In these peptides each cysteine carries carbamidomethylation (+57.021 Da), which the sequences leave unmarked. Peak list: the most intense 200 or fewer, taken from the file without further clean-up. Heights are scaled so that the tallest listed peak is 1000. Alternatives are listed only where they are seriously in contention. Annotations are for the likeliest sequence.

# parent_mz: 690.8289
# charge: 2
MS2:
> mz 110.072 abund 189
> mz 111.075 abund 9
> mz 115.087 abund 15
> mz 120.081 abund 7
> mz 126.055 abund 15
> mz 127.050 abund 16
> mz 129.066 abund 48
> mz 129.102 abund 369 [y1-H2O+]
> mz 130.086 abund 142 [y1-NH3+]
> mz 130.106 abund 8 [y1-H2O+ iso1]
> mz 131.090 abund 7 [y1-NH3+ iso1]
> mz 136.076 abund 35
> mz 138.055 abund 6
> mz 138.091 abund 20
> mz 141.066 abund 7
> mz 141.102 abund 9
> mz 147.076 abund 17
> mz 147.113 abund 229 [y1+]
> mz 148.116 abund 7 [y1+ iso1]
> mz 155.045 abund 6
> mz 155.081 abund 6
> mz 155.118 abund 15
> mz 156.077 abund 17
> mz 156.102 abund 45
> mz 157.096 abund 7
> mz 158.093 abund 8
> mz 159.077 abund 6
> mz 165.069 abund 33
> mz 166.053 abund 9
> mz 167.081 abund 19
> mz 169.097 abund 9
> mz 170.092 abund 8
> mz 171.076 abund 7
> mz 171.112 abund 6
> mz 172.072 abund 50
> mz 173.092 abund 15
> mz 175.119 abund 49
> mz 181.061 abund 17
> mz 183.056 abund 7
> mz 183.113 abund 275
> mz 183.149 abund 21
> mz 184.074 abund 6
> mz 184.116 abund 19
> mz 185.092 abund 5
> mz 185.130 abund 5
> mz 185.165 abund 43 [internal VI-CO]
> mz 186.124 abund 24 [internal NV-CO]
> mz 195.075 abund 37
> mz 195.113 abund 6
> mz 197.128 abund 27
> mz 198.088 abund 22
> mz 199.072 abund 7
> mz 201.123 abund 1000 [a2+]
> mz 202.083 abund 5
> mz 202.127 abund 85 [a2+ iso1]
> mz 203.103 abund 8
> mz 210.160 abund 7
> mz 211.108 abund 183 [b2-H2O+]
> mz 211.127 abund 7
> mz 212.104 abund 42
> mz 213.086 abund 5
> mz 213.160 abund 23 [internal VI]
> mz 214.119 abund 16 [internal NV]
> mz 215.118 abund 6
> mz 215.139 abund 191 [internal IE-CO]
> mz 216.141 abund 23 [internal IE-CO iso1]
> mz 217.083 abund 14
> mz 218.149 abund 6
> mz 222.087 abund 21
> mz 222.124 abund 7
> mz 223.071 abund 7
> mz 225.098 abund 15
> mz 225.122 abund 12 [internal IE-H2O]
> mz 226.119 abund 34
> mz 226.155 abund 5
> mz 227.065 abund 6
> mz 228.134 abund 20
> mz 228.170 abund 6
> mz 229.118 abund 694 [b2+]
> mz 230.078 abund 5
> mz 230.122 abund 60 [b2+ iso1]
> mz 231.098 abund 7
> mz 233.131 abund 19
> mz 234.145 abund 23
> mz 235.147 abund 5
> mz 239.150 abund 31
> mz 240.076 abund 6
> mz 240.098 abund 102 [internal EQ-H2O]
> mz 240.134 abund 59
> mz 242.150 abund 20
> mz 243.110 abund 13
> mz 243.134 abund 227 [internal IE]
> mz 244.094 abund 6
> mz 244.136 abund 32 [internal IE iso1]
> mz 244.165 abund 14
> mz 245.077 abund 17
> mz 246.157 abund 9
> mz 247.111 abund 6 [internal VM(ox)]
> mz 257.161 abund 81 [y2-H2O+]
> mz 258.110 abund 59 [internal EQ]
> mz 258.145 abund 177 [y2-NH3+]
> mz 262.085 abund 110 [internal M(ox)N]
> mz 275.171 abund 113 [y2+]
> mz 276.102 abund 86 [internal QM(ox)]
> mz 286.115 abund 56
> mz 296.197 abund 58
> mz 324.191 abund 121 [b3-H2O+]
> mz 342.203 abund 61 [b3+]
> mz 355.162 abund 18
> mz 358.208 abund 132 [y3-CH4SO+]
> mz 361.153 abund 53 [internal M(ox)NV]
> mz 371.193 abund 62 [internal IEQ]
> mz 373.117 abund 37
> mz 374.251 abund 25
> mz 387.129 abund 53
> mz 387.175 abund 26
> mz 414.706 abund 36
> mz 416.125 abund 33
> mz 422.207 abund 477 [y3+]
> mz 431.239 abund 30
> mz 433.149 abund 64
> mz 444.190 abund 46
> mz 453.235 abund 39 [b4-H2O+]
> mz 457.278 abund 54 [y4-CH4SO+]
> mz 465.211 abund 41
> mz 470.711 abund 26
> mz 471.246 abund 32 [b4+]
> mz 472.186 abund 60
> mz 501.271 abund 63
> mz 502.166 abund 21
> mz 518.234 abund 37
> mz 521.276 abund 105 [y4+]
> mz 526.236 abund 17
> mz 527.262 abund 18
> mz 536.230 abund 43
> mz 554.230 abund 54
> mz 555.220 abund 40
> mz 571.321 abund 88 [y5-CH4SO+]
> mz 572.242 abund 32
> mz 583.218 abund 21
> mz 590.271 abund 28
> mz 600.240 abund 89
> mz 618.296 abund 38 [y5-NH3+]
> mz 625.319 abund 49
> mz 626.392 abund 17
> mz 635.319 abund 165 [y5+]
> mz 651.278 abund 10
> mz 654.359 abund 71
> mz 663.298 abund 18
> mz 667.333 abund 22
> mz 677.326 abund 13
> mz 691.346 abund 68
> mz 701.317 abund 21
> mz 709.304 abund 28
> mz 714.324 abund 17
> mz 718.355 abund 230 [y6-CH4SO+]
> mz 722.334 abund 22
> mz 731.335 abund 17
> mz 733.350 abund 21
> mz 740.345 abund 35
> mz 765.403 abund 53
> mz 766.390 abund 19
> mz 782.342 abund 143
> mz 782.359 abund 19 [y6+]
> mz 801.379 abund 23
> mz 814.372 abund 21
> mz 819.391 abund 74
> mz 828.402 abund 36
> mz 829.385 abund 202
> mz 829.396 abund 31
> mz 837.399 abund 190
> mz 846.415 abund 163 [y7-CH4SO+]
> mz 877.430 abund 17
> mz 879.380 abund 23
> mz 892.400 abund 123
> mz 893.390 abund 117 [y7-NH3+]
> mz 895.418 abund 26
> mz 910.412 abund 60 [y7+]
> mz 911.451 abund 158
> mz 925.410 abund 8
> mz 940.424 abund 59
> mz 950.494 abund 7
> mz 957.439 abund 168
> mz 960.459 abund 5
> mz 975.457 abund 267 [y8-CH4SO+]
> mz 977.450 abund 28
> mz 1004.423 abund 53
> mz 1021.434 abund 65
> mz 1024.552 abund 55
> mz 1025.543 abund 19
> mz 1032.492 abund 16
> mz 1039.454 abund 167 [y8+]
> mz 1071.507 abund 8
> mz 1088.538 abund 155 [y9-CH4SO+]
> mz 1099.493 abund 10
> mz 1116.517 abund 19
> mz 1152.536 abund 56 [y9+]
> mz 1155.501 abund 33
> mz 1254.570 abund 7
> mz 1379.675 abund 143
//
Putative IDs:
* EVIEQM(ox)NVM(ox)QK: 0.99
Elemental formula: C56H97N15O21S2; Backbone bonds with an ion: 9 of 10; Measured neutral mass: 1379.643 Da; Order not fixed by the main ion series: E1-V2

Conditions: Species in the dataset: Spodoptera frugiperda and Trichoplusia ni. Recorded for this sample: strain: Sf21; material: cells; extract: tryptic peptides, high pH reversed-phase prefractionated; method: MaxQuant Andromeda peak list, HCD FTMS. Proteins were subjected to digestion with trypsin. Fragment peaks have been charge-reduced to 1+ wherever their charge could be determined.